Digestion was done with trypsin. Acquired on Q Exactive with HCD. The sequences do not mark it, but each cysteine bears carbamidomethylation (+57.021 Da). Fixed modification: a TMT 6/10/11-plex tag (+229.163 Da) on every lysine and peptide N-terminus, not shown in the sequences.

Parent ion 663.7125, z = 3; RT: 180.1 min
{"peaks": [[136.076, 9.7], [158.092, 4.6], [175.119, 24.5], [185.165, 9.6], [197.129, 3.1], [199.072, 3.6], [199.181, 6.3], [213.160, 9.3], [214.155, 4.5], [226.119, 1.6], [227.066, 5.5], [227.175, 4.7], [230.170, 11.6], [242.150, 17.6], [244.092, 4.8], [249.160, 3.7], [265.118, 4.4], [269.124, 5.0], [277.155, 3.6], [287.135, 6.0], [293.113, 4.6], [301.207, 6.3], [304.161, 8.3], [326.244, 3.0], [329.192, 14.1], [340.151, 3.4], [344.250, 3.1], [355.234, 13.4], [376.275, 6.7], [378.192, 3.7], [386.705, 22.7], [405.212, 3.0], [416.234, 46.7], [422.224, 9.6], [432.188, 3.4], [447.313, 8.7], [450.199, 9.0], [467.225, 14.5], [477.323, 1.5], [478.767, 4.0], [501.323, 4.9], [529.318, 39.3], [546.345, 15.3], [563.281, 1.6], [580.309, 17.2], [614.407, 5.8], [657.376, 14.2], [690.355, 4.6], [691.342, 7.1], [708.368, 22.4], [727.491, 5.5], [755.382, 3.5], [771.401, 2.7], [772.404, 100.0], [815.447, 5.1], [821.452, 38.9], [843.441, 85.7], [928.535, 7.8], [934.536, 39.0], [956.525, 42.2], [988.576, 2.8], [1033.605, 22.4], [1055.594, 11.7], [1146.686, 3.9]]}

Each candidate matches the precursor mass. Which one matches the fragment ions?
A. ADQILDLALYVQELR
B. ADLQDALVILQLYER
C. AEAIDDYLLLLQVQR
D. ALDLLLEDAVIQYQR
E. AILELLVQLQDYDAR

Choice B (ADLQDALVILQLYER).

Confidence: almost certain
Ion assignments: {"136.076": "immonium Y", "158.092": "y1-NH3", "175.119": "y1", "185.165": "internal LV-CO", "199.181": "internal IL-CO", "213.160": "internal LV", "214.155": "internal LQ-CO", "227.175": "internal IL", "230.170": "tag ion", "242.150": "internal LQ", "244.092": "internal QD", "249.160": "internal LY-CO", "265.118": "internal YE-CO", "277.155": "internal LY", "287.135": "y2-NH3", "293.113": "internal YE", "301.207": "b1", "304.161": "y2", "326.244": "internal LVI", "355.234": "internal ILQ", "405.212": "internal QLY", "416.234": "b2", "450.199": "y3-NH3", "467.225": "y3", "501.323": "a3", "529.318": "b3", "563.281": "y4-NH3", "580.309": "y4", "657.376": "b4", "690.355": "y5-H2O", "691.342": "y5-NH3", "708.368": "y5", "755.382": "b5-NH3", "772.404": "b5", "815.447": "a6", "821.452": "y6", "843.441": "b6", "928.535": "a7", "934.536": "y7", "956.525": "b7", "1033.605": "y8", "1055.594": "b8", "1146.686": "y9"}